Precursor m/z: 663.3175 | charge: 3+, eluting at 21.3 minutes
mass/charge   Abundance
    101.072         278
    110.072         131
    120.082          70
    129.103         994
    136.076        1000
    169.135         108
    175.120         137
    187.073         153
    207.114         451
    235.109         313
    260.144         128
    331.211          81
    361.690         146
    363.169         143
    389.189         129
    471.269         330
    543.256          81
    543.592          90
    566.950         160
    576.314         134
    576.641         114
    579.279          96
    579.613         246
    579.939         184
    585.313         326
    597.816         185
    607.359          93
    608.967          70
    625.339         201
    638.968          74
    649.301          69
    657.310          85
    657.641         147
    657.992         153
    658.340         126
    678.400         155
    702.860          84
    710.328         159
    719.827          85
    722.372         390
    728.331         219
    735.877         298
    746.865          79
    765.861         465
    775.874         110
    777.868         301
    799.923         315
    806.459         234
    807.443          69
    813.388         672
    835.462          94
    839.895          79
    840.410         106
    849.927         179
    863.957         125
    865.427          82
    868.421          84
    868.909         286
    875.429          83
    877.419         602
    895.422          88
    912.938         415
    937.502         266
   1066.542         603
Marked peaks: none made
Peptide matches: no confident match
Neutral mass: 1986.931 Da

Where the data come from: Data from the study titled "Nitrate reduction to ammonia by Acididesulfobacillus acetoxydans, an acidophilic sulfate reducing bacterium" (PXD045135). The sample originates from Acididesulfobacillus acetoxydans. Sample details: strain: DSM 29876; material: cells; medium: anoxic basal medium with glycerol and yeast extract; time: mid-exponential phase; treatment: sulfate as electron acceptor (20 mM sulfate). The digesting enzyme was trypsin. Instrument: Orbitrap Exploris 480 (fragmentation by HCD).